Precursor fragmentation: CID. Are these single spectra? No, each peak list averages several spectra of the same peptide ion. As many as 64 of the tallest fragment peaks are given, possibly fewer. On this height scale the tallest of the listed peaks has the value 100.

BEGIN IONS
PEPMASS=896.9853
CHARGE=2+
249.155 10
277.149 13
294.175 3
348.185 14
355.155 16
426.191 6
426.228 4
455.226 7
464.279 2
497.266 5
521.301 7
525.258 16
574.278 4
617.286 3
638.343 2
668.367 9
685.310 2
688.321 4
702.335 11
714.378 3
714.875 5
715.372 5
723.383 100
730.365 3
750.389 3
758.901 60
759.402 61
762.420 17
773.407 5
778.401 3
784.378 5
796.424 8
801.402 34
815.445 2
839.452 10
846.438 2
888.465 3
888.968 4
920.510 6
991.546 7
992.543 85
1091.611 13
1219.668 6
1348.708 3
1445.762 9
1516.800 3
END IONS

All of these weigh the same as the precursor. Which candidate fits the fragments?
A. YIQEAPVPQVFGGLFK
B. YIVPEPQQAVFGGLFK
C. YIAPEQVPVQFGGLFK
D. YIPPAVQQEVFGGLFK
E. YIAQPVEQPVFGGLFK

Option C, YIAPEQVPVQFGGLFK.

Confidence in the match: 0.99
Ion assignments:
| m/z | ion |
|---|---|
| 723.383 | y13 2+ |
| 992.543 | y9 |
| 759.402 | y14 2+ isotope |
| 758.901 | y14 2+ |
| 801.402 | b7 |
| 355.155 | int(PEQ) |
| 348.185 | b3 |
| 277.149 | b2 |
| 1091.611 | y10 |
| 702.335 | b6 |
| 249.155 | a2 |
| 1445.762 | y13 |
| 668.367 | y6 |
| 796.424 | y7 |
| 521.301 | y5 |
| 426.191 | int(APEQ) |
| 1219.668 | y11 |
| 715.372 | y13-NH3 2+ isotope |
| 714.875 | y13-NH3 2+ |
| 773.407 | a7 |
| 784.378 | b7-NH3 |
| 888.968 | precursor-NH3 2+ isotope |
| 574.278 | b5 |
| 888.465 | precursor-NH3 2+ |
| 750.389 | y14-NH3 2+ |
| 294.175 | y2 |
| 1516.800 | y14 |
| 714.378 | y13-H2O 2+ |
| 1348.708 | y12 |
| 464.279 | y4 |
| 685.310 | b6-NH3 |
| 815.445 | y15 2+ |